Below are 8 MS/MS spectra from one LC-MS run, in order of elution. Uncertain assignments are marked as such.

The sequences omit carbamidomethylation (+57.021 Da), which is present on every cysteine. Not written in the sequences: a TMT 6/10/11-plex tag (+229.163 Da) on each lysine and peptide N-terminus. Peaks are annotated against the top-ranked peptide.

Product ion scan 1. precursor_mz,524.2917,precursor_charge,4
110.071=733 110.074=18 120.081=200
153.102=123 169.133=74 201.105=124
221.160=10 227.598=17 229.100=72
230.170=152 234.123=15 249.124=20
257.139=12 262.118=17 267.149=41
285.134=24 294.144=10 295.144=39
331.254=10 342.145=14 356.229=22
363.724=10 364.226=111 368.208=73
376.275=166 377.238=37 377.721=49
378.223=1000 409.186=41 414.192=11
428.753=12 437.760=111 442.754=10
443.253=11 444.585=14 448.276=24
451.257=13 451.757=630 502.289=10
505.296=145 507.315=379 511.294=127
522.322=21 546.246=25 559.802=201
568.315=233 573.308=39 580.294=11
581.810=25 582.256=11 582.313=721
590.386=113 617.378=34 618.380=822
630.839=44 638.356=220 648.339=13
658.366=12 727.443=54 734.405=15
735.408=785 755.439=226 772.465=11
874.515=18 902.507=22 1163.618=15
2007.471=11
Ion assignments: Imm-H at 110.071, Imm-F at 120.081, int. PM-CO at 201.105, int. PM at 229.100, tag ion at 230.170, int. FN-CO at 234.123, int. HF-CO at 257.139, int. FN at 262.118, int. FF-CO at 267.149, int. HF at 285.134, int. FF at 295.144, y4²⁺ at 368.208, y1 at 376.275, b1 at 377.238, b5²⁺ at 378.223, int. FFN at 409.186, b6-H2O²⁺ at 442.754, b6-H2O²⁺ isotope at 443.253, b2 at 448.276, b6²⁺ at 451.757, b3 at 505.296, y2 at 507.315, int. HFFN at 546.246, y13³⁺ at 573.308, b8²⁺ at 582.313, a4 at 590.386, b4 at 618.380, b9²⁺ at 630.839, y3 at 638.356, a5 at 727.443, y4 at 735.408, b5 at 755.439, a6 at 874.515, b6 at 902.507, b8 at 1163.618
Assignment: FAGLHFFNPVPMMK
Posterior probability: 99%
Taxon: Mus musculus

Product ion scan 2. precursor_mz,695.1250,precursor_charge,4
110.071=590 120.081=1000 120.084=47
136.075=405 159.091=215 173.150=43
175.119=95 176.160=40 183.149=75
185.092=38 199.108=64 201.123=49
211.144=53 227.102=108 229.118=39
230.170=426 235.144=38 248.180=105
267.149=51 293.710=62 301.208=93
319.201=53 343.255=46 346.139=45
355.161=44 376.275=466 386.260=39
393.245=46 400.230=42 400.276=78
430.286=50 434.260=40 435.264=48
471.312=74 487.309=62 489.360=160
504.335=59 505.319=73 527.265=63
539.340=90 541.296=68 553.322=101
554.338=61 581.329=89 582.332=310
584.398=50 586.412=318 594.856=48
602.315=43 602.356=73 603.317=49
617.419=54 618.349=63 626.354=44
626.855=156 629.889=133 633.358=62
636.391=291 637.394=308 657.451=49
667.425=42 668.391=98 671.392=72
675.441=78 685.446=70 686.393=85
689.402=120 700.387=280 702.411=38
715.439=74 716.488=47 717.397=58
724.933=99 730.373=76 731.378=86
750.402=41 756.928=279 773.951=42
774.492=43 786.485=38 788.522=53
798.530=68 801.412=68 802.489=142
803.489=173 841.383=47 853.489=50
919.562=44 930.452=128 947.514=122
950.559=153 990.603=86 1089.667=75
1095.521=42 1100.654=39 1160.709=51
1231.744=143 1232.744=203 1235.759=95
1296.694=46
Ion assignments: Imm-H at 110.071, Imm-W at 159.091, y1 at 175.119, tag ion at 230.170, b2 at 430.286, b8²⁺ at 541.296, b10²⁺ at 633.358, a5 at 689.402, b5 at 717.397, y9 at 947.514
Assignment: TVESAHVQLAWEHISDLASSVLR
Posterior probability: 50%
Lower-ranked matches: anything else [50%]
Probable co-eluting peptide: AVAMLWKL (2+, m/z 695.44): b2 at 400.276, b3 at 471.312, y2 at 489.360, b4 at 602.356, y3 at 675.441, b5 at 715.439, y4 at 788.522, y5 at 919.562, y6 at 990.603, y7 at 1089.667

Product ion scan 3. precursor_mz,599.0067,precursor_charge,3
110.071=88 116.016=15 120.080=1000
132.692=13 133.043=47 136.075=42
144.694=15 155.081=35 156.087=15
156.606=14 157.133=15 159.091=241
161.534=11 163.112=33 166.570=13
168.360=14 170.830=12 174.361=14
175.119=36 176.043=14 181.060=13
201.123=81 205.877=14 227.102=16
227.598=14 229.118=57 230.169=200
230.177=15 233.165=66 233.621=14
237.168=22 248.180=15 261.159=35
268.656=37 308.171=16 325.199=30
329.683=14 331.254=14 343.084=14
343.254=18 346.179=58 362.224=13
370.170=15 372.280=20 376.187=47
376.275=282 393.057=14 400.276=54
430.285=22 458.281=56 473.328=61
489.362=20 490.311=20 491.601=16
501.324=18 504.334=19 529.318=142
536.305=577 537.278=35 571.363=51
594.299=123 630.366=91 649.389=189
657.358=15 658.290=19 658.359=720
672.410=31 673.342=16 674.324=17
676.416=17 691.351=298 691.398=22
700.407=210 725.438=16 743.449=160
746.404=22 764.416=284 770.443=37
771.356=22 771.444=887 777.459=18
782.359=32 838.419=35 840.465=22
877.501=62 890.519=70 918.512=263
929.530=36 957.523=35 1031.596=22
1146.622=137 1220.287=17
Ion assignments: Imm-F at 120.080, Imm-C(cam) at 133.043, int. LD-CO at 201.123, int. LD at 229.118, tag ion at 230.169, int. LF-CO at 233.165, int. LF at 261.159, y2²⁺ at 268.656, y3²⁺ at 325.199, a2 at 372.280, int. FLD at 376.187, y1 at 376.275, b2 at 400.276, a3 at 501.324, b3 at 529.318, y2 at 536.305, a4 at 630.366, y3 at 649.389, b4 at 658.359, a5 at 743.449, y4-H2O at 746.404, y4 at 764.416, b5 at 771.444, y5 at 877.501, a6 at 890.519, b6 at 918.512, b7 at 1031.596, b8 at 1146.622
Assignment: GIEELFLDLCK
Posterior probability: 99%
Taxon: Mus musculus

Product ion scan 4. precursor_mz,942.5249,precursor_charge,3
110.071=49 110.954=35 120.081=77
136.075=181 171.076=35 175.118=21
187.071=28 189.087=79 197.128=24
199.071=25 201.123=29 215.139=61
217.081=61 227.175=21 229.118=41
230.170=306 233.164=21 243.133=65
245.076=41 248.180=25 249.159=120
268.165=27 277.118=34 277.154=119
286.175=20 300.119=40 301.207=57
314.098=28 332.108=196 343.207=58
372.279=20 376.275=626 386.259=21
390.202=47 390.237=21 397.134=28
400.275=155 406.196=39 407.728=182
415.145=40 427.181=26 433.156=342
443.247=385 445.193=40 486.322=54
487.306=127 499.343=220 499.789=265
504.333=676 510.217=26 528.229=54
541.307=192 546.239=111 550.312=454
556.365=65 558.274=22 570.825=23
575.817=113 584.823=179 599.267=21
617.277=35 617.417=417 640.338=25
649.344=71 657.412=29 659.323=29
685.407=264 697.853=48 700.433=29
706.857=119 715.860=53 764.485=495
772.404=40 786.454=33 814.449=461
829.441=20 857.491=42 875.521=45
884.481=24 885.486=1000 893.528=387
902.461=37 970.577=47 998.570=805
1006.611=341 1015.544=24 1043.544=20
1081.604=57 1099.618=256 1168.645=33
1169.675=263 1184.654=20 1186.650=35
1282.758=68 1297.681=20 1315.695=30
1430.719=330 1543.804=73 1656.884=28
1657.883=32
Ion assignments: Imm-F at 120.081, Imm-Y at 136.075, int. TS-H2O at 171.076, int. GE at 187.071, int. TS at 189.087, int. LT-H2O at 197.128, int. SE-H2O at 199.071, int. DL-CO at 201.123, int. LT at 215.139, int. SE at 217.081, int. LL at 227.175, int. DL at 229.118, tag ion at 230.170, int. LE at 243.133, int. ED at 245.076, int. LY-CO at 249.159, int. ALT-H2O at 268.165, int. EF at 277.118, int. LY at 277.154, int. ALT at 286.175, b1 at 301.207, int. SED-H2O at 314.098, int. SED at 332.108, a2 at 372.279, y1 at 376.275, int. LEF at 390.202, int. LLY at 390.237, b2 at 400.275, int. YLE at 406.196, int. TSED at 433.156, int. SEDL at 445.193, y2-H2O at 486.322, y2-NH3 at 487.306, b3 at 499.343, y2 at 504.333, b4 at 556.365, y3 at 617.417, a5 at 657.412, b5 at 685.407, y4 at 764.485, a6 at 786.454, b6 at 814.449, a7 at 857.491, y5-H2O at 875.521, b7 at 885.486, y5 at 893.528, a8 at 970.577, b8 at 998.570, y6 at 1006.611, b9-H2O at 1081.604, b9 at 1099.618, b10-H2O at 1168.645, y7 at 1169.675, b10 at 1186.650, y8 at 1282.758, b11-H2O at 1297.681, b11 at 1315.695, b12 at 1430.719, b13 at 1543.804, b14 at 1656.884, b14 isotope at 1657.883
Assignment: AVVGEEALTSEDLLYLEFLQK
Posterior probability: 99%
Taxon: Mus musculus

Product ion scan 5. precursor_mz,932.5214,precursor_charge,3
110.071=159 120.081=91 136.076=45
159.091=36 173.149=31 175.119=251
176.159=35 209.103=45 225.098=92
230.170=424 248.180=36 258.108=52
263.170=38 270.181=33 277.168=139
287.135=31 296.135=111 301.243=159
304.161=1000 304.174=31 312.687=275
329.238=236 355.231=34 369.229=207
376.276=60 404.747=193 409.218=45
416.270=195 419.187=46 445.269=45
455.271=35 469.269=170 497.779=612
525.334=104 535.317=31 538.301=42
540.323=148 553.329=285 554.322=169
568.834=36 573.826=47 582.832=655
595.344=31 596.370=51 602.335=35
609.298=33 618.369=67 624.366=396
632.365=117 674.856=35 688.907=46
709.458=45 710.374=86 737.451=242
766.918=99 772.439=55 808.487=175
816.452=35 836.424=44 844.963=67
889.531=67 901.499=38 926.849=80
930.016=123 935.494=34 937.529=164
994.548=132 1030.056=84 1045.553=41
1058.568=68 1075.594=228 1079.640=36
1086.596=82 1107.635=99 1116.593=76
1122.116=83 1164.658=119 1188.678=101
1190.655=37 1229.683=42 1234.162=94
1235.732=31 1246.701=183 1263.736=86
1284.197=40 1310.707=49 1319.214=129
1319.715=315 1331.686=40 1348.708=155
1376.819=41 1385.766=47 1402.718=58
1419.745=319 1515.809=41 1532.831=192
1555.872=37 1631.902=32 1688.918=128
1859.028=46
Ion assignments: Imm-H at 110.071, y1 at 175.119, int. HA at 209.103, int. SH at 225.098, tag ion at 230.170, int. AEG at 258.108, int. LGV at 270.181, b3²⁺ at 277.168, y2-NH3 at 287.135, int. SHA at 296.135, a1 at 301.243, y2 at 304.161, b4²⁺ at 312.687, b1 at 329.238, b5²⁺ at 369.229, b6²⁺ at 404.747, int. SHAL at 409.218, b2 at 416.270, y3 at 419.187, y5²⁺ at 445.269, b7²⁺ at 469.269, b8²⁺ at 497.779, a3 at 525.334, b3-H2O at 535.317, y7²⁺ at 538.301, b3 at 553.329, b9²⁺ at 554.322, b10-H2O²⁺ at 573.826, b10²⁺ at 582.832, a4 at 596.370, b4 at 624.366, b11²⁺ at 632.365, y9²⁺ at 674.856, b12²⁺ at 688.907, a5 at 709.458, y10²⁺ at 710.374, b5 at 737.451, y11²⁺ at 766.918, b6 at 808.487, y12²⁺ at 816.452, y13²⁺ at 844.963, y5 at 889.531, y14²⁺ at 901.499, p-NH3³⁺ at 926.849, y15²⁺ at 930.016, b7 at 937.529, b8 at 994.548, y17²⁺ at 1030.056, y7-NH3 at 1058.568, y7 at 1075.594, a9 at 1079.640, y18²⁺ at 1086.596, b9 at 1107.635, y19²⁺ at 1122.116, b10 at 1164.658, y8 at 1188.678, y20²⁺ at 1190.655, y21²⁺ at 1234.162, a11 at 1235.732, b20²⁺ at 1246.701, b11 at 1263.736, y9-NH3 at 1331.686, y9 at 1348.708, b12 at 1376.819, y10-NH3 at 1402.718, y10 at 1419.745, y11-NH3 at 1515.809, y11 at 1532.831, y12 at 1631.902, y13 at 1688.918, y15 at 1859.028
Assignment: VSHALAEGLGVIACIGEKLDER
Posterior probability: 99%
Taxon: Mus musculus

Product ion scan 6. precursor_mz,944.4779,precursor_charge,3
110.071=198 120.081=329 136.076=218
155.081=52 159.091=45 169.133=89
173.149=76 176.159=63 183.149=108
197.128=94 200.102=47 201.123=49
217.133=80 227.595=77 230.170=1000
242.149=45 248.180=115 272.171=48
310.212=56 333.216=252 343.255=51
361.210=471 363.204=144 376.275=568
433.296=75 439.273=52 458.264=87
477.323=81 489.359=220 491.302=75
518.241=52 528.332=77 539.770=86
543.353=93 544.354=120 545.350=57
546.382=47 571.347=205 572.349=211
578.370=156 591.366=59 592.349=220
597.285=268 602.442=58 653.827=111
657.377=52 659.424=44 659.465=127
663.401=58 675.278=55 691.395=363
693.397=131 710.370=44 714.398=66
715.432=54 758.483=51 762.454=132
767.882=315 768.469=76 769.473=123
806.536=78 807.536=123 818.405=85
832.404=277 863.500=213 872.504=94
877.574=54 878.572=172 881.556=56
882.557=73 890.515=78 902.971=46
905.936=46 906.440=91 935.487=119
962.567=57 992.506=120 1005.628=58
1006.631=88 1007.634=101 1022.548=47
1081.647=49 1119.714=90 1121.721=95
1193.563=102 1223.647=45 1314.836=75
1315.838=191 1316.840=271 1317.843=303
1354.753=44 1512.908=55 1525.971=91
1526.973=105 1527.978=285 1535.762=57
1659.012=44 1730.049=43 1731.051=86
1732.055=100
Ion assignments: Imm-F at 120.081, Imm-Y at 136.076, tag ion at 230.170, y1 at 376.275, y2 at 491.302, b7²⁺ at 539.770, y3 at 592.349, b8²⁺ at 597.285, b9²⁺ at 653.827, b10²⁺ at 710.370, y5 at 762.454, b11²⁺ at 767.882, b12²⁺ at 832.404, y6-H2O at 872.504, y6 at 890.515, b13²⁺ at 905.936, b13²⁺ isotope at 906.440, b8 at 1193.563
Assignment: VRGEEYDDLLDEFMQAVTDK
Posterior probability: 99%
Taxon: Mus musculus
Probable co-eluting peptide: MPIPVIQAFGILK (2+, m/z 943.09): b2 at 458.264, y2 at 489.359, b3 at 571.347, y3 at 602.442, y4 at 659.465, y5 at 806.536, y6 at 877.574, y7 at 1005.628, y10 at 1314.836

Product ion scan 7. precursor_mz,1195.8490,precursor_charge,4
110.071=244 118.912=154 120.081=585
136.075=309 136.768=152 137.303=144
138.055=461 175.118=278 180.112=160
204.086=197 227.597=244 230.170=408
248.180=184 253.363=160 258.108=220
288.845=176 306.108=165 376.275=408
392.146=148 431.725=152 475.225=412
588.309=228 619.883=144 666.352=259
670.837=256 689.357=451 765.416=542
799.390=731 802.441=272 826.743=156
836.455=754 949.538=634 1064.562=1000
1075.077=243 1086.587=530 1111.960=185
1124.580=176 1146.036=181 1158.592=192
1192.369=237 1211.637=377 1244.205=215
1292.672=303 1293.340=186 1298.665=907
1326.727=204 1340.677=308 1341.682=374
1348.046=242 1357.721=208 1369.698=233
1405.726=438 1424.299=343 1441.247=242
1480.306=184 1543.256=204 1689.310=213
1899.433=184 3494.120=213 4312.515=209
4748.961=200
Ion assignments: Imm-F at 120.081, Imm-Y at 136.075, y1 at 175.118, tag ion at 230.170, int. EQ at 258.108, int. DFE at 392.146, y4 at 475.225, y5 at 588.309, b3 at 666.352, y6 at 689.357, b4 at 765.416, y7 at 802.441, b5 at 836.455, b6 at 949.538, b7 at 1064.562, y10 at 1086.587, b8 at 1211.637, y12 at 1298.665, b9 at 1340.677, b9 isotope at 1341.682, y23²⁺ at 1369.698
Assignment: LCYVALDFEQEMATAASSSSLEKSYELPDGQVITIGNER
Posterior probability: 90%

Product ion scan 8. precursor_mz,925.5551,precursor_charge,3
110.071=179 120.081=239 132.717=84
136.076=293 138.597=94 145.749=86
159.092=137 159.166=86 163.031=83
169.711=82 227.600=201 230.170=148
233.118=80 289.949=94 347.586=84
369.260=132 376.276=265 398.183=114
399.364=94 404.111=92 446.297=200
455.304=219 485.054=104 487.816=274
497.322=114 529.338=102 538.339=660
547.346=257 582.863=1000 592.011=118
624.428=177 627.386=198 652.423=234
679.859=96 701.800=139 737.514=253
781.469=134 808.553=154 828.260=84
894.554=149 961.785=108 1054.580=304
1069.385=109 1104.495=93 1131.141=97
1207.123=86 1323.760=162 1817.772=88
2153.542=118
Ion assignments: Imm-Y at 136.076, tag ion at 230.170, y1 at 376.276, b4 at 624.428, y3 at 652.423, b5 at 737.514, y4 at 781.469, b6 at 808.553, y5 at 894.554, y6 at 1054.580, y9 at 1323.760
Assignment: IIPAIATTTAAVVGLVCLELYK
Posterior probability: 90%
Taxon: Mus musculus

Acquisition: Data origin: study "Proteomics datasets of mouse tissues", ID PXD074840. This one is from Mus musculus. The sample: strain: C57BL/6N; sex: male and female mixed in TMT set. Peptides were produced with trypsin as the protease. The fragmentation method was HCD, and the measurements were made on Orbitrap Exploris 240.